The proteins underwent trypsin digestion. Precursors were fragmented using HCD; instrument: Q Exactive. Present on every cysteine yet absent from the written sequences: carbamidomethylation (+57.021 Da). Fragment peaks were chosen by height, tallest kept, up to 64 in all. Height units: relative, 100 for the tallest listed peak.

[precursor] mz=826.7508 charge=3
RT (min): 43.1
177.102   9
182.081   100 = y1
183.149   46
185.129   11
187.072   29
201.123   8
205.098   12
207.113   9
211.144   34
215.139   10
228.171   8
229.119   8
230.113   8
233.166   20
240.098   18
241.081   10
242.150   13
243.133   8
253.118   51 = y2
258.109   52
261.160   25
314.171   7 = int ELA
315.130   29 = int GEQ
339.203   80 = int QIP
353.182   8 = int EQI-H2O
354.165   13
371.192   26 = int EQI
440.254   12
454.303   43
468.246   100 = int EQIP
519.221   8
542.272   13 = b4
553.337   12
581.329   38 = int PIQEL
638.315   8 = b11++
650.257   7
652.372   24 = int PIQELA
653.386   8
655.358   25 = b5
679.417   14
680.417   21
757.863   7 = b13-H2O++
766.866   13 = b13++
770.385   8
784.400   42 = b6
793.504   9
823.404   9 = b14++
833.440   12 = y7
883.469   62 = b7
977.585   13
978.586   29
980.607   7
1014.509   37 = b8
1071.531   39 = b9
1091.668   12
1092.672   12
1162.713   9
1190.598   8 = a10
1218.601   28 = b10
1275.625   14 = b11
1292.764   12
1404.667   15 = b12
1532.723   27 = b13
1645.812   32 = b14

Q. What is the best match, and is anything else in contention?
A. {"LYQHLEVMGFGEQIPIQELAY": "99%"}

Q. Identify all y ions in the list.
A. y1, y2 and y7.

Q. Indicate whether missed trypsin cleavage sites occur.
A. No missed cleavages.

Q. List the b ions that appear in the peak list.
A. b4, b5, b6, b7, b8, b9, b10, b11, b12, b13 and b14.

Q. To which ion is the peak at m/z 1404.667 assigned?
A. m/z 1404.667 is assigned as b12, that is, the first 12 residues (LYQHLEVMGFGE), charge 1+.